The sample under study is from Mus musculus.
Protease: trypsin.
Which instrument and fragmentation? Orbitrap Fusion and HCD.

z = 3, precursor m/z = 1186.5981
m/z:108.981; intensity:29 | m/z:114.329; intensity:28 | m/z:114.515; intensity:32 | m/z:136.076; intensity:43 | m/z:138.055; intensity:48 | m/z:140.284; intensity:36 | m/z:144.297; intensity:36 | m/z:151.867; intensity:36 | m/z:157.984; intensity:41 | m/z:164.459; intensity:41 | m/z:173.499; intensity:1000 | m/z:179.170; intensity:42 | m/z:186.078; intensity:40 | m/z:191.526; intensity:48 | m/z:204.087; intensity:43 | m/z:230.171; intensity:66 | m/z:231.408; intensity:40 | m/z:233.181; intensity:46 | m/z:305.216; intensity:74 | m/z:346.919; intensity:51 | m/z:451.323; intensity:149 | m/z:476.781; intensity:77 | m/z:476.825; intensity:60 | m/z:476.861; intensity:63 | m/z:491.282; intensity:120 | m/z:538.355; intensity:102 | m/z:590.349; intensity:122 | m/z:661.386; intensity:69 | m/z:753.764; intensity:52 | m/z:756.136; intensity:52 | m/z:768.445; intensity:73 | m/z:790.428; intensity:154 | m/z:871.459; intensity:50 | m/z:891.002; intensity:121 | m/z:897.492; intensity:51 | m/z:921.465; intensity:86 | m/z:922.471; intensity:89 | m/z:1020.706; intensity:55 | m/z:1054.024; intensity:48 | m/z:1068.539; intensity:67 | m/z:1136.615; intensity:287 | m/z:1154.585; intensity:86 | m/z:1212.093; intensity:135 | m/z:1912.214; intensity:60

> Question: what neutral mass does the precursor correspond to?
Mass (neutral) 3556.772 Da, computed as (m/z − 1.00728) × 3.

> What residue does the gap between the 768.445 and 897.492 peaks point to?
Gap: 129.047 | Match: glutamate (E) | Residue mass: 129.043

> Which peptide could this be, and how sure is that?
[TMTpro]-GEVAEMFSYEESNPK[TMTpro]DPAAETESK[TMTpro] - 99%

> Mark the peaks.
ion	m/z
immonium Y	136.076
whole tag	305.216
y1	451.323
b2	491.282
y2	538.355
b3	590.349
b4	661.386
y4	768.445
b5	790.428
y11^2	891.002
y5	897.492
b6	921.465
b6 isotope	922.471
b7	1068.539
y8	1136.615

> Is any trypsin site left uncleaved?
The number of missed sites is 1: after K15.

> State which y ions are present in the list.
y1, y2, y4, y5, y8 and y11.

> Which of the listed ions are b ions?
b2, b3, b4, b5, b6 and b7.

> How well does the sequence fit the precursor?
The calculated m/z comes out at 1186.5973, for an error of +0.7 ppm.